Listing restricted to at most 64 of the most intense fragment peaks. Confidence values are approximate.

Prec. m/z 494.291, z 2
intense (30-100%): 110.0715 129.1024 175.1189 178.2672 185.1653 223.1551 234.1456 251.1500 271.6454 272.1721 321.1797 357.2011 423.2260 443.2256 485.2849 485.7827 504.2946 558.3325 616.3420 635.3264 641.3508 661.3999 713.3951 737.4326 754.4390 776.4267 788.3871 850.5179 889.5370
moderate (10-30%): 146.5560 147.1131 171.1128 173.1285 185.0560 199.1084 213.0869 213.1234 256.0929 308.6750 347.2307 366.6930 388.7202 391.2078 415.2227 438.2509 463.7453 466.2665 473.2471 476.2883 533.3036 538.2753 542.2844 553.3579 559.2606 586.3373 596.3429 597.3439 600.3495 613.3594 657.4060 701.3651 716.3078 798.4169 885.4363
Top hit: HLGPHVISK
Probability correct: 99%
Calculated monoisotopic mass: 986.5661 Da | Bonds covered: 6 of 8 | Residues whose order the peaks leave open: G3-H5
Ion assignments:
mz,ion
110.0715,H immonium
129.1024,y1-H2O
147.1131,y1
223.1551,a2
234.1456,y2
251.1500,b2
271.6454,b5(2+)
321.1797,b6(2+)
347.2307,y3
391.2078,int GPHV
485.2849,prec-H2O(2+)
485.7827,prec-NH3(2+)
542.2844,b5
613.3594,a6
641.3508,b6
737.4326,y7
754.4390,b7
850.5179,y8

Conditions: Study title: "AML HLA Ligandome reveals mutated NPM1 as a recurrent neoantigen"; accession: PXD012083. In terms of species, the sample is from Homo sapiens. Recorded for this sample: clinical group: acute myeloid leukemia; extract: HLA-bound peptides (immunoprecipitation). There was no protease digestion in this experiment. Fragmented by HCD.